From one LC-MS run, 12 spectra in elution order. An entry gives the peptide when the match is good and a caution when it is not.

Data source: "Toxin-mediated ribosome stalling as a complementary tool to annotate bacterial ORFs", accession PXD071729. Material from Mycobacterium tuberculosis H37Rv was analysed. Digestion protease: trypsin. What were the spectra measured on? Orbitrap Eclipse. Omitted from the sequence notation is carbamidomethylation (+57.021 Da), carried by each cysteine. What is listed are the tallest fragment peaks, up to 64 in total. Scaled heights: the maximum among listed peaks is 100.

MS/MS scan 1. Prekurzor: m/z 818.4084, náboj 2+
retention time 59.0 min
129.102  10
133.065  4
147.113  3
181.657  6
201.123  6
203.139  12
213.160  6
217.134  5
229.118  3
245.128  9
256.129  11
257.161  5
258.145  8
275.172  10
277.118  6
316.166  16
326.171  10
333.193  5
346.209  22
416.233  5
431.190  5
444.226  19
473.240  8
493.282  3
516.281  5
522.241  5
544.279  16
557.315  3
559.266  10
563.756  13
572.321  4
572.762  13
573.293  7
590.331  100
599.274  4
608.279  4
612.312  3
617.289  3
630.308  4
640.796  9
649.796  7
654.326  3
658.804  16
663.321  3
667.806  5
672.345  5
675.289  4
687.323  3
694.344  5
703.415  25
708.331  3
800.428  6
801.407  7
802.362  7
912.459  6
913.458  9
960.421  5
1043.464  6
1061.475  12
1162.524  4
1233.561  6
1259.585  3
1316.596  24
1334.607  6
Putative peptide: KTDDVAGDGTTTATVLA
Conf.: confident
Other contenders: none in contention
Molecular formula: C67H114N18O29
Error: +1.4 ppm
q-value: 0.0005
Species: Mycobacterium tuberculosis
Precursor neutral mass: 1634.802 Da
Peak labels:
* 1316.596 = b14-H2O
* 658.804 = b14-H2O++
* 572.762 = b12-H2O++
* 203.139 = y2
* 1061.475 = b11
* 559.266 = b5
* 802.362 = b8
* 1043.464 = b11-H2O
* 1334.607 = b14
* 1233.561 = b13
* 667.806 = b14++
* 960.421 = b10
* 522.241 = b11-H2O++
* 608.279 = b13-H2O++
* 1162.524 = b12
* 630.308 = b6
* 687.323 = b7
* 708.331 = b15-H2O++
* 617.289 = b13++

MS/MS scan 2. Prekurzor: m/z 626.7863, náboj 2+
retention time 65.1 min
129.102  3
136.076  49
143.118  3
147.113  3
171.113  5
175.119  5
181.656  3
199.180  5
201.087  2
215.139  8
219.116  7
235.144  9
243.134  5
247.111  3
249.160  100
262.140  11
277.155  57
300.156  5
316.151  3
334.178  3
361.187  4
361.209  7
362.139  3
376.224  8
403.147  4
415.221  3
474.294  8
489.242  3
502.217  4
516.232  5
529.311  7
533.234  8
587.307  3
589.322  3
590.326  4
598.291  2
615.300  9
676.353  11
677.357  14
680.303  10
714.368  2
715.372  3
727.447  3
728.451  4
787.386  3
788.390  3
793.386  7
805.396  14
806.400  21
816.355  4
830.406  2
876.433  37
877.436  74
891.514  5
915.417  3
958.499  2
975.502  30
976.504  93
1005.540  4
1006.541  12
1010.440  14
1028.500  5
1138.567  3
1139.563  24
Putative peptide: IEGCLFGN[Deamidated]GER
Conf.: leaning
Other contenders: none in contention
Precursor neutral mass: 1251.558 Da
Peak labels:
* 1010.440 = y9
* 680.303 = y6
* 215.139 = a2
* 533.234 = y5
* 793.386 = y7
* 243.134 = b2
* 175.119 = y1
* 300.156 = b3
* 361.187 = y3

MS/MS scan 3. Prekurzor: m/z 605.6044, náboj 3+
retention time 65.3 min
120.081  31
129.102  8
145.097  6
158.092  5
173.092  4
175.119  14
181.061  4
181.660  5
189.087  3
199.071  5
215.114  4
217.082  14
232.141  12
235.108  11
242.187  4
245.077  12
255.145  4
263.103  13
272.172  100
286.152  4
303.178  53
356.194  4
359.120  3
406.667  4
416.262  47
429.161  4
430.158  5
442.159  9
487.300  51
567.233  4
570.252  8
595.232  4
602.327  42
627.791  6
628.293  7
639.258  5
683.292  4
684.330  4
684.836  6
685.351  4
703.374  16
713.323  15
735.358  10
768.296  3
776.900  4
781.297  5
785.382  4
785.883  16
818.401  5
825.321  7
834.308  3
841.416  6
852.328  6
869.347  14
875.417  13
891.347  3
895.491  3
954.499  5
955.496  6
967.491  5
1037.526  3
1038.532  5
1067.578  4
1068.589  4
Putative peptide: DETTIVEGAGDTDAIAGR plus an aluminium ion in place of three protons (+23.958 Da), site not determined
Conf.: fairly confident
Other contenders: none in contention
Species: Mycobacterium tuberculosis
Precursor neutral mass: 1813.791 Da
Peak labels:
* 303.178 = y3
* 487.300 = y5
* 416.262 = y4
* 602.327 = y6
* 703.374 = y7
* 217.082 = a2
* 175.119 = y1
* 869.347 = b8
* 875.417 = y9
* 245.077 = b2
* 232.141 = y2
* 818.401 = y8
* 158.092 = y1-NH3
* 215.114 = y2-NH3
* 429.161 = b4-H2O
* 286.152 = y3-NH3

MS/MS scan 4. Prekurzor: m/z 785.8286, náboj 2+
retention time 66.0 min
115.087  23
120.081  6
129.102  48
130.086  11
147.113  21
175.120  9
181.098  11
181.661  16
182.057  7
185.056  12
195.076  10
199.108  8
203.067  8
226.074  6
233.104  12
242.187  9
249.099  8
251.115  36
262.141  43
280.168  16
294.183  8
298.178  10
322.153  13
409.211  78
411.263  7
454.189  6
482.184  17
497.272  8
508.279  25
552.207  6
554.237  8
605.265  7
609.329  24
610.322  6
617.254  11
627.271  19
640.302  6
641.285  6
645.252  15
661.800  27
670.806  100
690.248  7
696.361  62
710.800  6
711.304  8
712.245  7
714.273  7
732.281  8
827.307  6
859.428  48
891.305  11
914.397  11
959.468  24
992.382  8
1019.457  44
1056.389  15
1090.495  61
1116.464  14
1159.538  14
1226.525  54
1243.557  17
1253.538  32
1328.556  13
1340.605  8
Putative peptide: DDPH[Oxidation]ACYSTVFDK
Conf.: leaning
Other contenders: none in contention
Precursor neutral mass: 1569.643 Da
Peak labels:
* 670.806 = y11++
* 409.211 = y3
* 696.361 = y6
* 1090.495 = y9
* 1226.525 = y10-NH3
* 859.428 = y7
* 129.102 = y1-H2O
* 1019.457 = y8
* 262.141 = y2
* 251.115 = internal PH[Oxidation]
* 661.800 = y11-H2O++
* 508.279 = y4
* 609.329 = y5
* 147.113 = y1
* 482.184 = internal PH[Oxidation]AC
* 1243.557 = y10
* 645.252 = internal PH[Oxidation]ACY
* 322.153 = internal PH[Oxidation]A
* 130.086 = y1-NH3
* 203.067 = a2
* 1340.605 = y11
* 732.281 = internal PH[Oxidation]ACYS
* 712.245 = b6
* 120.081 = imm(F)
* 552.207 = b5

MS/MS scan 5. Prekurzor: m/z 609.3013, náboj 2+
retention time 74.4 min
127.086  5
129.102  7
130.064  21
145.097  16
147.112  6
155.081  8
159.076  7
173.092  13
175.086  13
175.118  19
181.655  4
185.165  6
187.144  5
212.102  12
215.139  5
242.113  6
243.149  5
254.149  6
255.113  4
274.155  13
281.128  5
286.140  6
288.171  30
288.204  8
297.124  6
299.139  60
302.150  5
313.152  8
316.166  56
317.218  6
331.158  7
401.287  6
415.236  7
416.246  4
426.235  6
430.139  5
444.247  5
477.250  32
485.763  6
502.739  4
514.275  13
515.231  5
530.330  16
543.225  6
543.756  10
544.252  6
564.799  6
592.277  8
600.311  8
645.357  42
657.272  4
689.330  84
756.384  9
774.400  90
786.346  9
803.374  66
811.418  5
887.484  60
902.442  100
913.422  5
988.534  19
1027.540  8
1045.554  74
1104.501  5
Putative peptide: LW[Oxidation]VNPDCGLK
Conf.: leaning
Other contenders: none in contention
Precursor neutral mass: 1216.588 Da
Peak labels:
* 902.442 = y8
* 689.330 = y6
* 803.374 = y7
* 316.166 = b2
* 477.250 = y4
* 288.171 = a2
* 543.756 = y9-H2O++
* 786.346 = y7-NH3
* 592.277 = y5
* 415.236 = b3
* 129.102 = y1-H2O
* 543.225 = internal PDCGL
* 544.252 = y9-NH3++
* 147.112 = y1
* 317.218 = y3
* 430.139 = internal PDCG

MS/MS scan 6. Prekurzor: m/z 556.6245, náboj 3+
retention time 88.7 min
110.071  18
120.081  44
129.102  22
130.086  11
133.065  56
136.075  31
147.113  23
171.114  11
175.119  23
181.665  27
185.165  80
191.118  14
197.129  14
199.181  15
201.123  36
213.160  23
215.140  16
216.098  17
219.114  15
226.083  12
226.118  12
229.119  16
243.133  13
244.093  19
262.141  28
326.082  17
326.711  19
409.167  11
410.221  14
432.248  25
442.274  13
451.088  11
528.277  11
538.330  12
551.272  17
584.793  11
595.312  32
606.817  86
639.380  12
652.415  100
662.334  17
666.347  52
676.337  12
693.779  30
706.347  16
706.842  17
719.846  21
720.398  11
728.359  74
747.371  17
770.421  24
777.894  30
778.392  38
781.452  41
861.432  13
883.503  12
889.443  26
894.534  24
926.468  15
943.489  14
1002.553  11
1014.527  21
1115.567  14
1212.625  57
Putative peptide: unidentified
Precursor neutral mass: 1666.852 Da

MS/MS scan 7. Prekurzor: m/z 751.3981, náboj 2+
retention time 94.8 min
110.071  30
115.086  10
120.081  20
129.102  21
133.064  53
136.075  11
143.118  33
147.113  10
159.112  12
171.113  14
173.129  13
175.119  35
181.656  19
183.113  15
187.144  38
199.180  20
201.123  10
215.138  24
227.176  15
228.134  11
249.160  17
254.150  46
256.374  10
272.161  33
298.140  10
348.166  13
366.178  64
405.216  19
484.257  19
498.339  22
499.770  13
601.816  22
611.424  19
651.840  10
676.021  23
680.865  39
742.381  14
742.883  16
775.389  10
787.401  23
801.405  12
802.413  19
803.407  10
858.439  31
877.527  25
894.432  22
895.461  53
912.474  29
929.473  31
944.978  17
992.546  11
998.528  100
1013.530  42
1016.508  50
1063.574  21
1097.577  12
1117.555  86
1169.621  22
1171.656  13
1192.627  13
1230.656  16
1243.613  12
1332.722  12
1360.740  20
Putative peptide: GITITSAATTTFW[Trp->Kynurenin]K
Conf.: fairly confident
Other contenders: none in contention
Molecular formula: C68H108N16O22
Error: -0.5 ppm
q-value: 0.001
Species: Mycobacterium tuberculosis
Precursor neutral mass: 1500.782 Da
Peak labels:
* 1117.555 = y10
* 1016.508 = y9
* 254.150 = b3-H2O
* 143.118 = a2
* 272.161 = b3
* 929.473 = y8
* 858.439 = y7
* 787.401 = y6
* 129.102 = y1-H2O
* 120.081 = imm(F)
* 484.257 = y3
* 742.883 = precursor-NH3++
* 171.113 = b2
* 147.113 = y1

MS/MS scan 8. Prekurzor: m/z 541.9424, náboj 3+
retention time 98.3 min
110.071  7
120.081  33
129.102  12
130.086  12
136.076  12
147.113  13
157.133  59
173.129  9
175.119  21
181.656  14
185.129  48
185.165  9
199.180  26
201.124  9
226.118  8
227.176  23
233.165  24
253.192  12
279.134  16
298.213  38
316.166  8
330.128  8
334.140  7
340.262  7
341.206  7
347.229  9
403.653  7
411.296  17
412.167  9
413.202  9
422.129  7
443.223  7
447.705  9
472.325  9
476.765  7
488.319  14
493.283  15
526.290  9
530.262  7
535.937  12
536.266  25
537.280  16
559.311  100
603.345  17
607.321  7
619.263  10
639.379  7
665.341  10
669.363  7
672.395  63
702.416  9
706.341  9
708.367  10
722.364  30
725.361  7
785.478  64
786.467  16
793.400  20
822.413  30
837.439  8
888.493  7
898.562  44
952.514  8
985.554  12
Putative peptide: ADFDAVVLAGGATAW[Trp->Kynurenin]R
Conf.: tentative
Other contenders: none in contention
Precursor neutral mass: 1622.805 Da
Peak labels:
* 120.081 = imm(F)
* 722.364 = y7
* 536.266 = precursor-NH3+++
* 175.119 = y1
* 793.400 = y8
* 537.280 = y4
* 535.937 = precursor-H2O+++
* 665.341 = y6
* 619.263 = b6
* 334.140 = b3

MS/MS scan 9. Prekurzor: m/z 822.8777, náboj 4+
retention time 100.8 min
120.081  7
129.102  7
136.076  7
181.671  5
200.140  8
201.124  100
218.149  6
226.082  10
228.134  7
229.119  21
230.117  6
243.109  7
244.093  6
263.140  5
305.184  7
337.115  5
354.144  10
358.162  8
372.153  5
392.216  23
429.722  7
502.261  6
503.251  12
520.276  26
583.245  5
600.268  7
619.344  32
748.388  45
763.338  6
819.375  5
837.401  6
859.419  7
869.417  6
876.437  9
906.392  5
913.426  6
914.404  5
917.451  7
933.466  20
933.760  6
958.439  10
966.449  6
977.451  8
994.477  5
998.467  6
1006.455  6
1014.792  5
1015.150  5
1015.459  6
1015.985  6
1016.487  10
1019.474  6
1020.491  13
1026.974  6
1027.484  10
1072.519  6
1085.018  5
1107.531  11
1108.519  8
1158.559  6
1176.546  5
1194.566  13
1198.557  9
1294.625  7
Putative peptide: DIENQYETQITQIEHEVSSSGQEVQSSAK with an aluminium ion in place of three protons (+23.958 Da); the site is not settled
Conf.: fairly confident
Other contenders: none in contention
Species: Homo sapiens
Precursor neutral mass: 3287.482 Da
Peak labels:
* 201.124 = a2
* 748.388 = y7
* 619.344 = y6
* 520.276 = y5
* 392.216 = y4
* 229.119 = b2
* 933.466 = y9
* 1194.566 = y12
* 1020.491 = y10
* 503.251 = y5-NH3
* 1107.531 = y11
* 354.144 = internal ENQ-H2O
* 226.082 = internal EN-H2O
* 876.437 = y8
* 358.162 = b3
* 977.451 = y18++
* 200.140 = y2-H2O
* 305.184 = y3
* 429.722 = y8-H2O++
* 243.109 = internal NQ
* 136.076 = imm(Y)
* 129.102 = y1-H2O
* 859.419 = y8-NH3
* 228.134 = internal VQ
* 600.268 = b5
* 244.093 = internal EN
* 502.261 = y5-H2O
* 230.117 = internal TQ
* 913.426 = y17++
* 763.338 = b6
* 218.149 = y2
* 583.245 = b5-NH3
* 1176.546 = y12-H2O
* 372.153 = internal ENQ

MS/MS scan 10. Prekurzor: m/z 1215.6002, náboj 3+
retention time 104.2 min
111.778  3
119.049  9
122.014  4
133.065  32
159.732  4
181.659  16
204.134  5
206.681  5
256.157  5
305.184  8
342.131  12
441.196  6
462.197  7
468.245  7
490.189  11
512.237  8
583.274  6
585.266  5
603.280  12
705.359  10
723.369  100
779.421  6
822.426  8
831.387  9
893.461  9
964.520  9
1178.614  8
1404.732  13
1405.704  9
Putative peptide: TSDWIIDLGPEGGAGGGTVVAQGTPEDVAAVPASYTGK via the M+1 peak
Conf.: fairly confident
Other contenders: none in contention
Molecular formula: C159H247N41O57
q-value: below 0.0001
Species: Mycobacterium tuberculosis
Precursor neutral mass: 3643.779 Da (M+1 peak)
Peak labels:
* 723.369 = y7
* 342.131 = internal PED
* 603.280 = b5
* 490.189 = b4
* 705.359 = y7-H2O
* 964.520 = y10
* 831.387 = b7
* 893.461 = y9
* 305.184 = y3
* 512.237 = internal PEDVA
* 822.426 = y8
* 1178.614 = y12
* 462.197 = a4
* 468.245 = y4
* 583.274 = internal PEDVAA
* 441.196 = internal PEDV
* 585.266 = b5-H2O
* 204.134 = y2

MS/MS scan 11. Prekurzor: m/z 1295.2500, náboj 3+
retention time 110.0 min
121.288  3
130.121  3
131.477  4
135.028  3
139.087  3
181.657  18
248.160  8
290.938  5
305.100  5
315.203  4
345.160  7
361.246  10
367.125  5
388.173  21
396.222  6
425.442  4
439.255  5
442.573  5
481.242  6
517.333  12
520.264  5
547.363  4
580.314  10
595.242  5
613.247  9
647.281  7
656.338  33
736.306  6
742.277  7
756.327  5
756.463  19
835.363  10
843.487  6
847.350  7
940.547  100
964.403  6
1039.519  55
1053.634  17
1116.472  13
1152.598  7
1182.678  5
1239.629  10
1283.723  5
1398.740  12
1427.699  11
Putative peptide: AICPGEGACGGMYTANTMASAAEALGMSLPGSAAPPATDR via the M+1 peak
Conf.: tentative
Other contenders: none in contention
Precursor neutral mass: 3882.728 Da (M+1 peak)
Peak labels:
* 1039.519 = y11
* 656.338 = y6
* 1427.699 = y15
* 1239.629 = y13
* 345.160 = b3
* 1152.598 = y12
* 481.242 = internal PGSAAP
* 756.327 = b8
* 520.264 = y11++

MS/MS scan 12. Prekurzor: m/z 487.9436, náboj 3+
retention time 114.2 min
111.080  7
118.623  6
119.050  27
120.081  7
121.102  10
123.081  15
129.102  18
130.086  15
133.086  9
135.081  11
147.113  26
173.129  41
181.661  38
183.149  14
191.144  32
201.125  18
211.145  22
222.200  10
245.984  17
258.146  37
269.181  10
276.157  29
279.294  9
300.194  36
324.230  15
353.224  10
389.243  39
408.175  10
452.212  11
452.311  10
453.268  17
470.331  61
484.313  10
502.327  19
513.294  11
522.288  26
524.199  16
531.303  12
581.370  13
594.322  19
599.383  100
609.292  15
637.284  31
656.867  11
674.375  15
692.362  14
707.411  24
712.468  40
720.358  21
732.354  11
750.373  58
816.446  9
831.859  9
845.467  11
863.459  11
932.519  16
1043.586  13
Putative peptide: ISSLPDLLPLLEK with an aluminium ion in place of three protons (+23.958 Da); the site is not settled
Conf.: fairly confident
Other contenders: none in contention
Species: Mycobacterium tuberculosis
Precursor neutral mass: 1460.809 Da
Peak labels:
* 599.383 = y5
* 750.373 = b7
* 173.129 = a2
* 712.468 = y6
* 389.243 = y3
* 258.146 = y2-H2O
* 300.194 = y5++
* 637.284 = b6
* 276.157 = y2
* 147.113 = y1
* 522.288 = y9-H2O++
* 211.145 = internal LP
* 502.327 = y4
* 201.125 = b2
* 129.102 = y1-H2O
* 609.292 = a6
* 324.230 = internal LLP
* 130.086 = y1-NH3
* 183.149 = internal LP-CO
* 1043.586 = y9-H2O
* 581.370 = y5-H2O
* 531.303 = y9++
* 732.354 = b7-H2O
* 863.459 = b8
* 484.313 = y4-H2O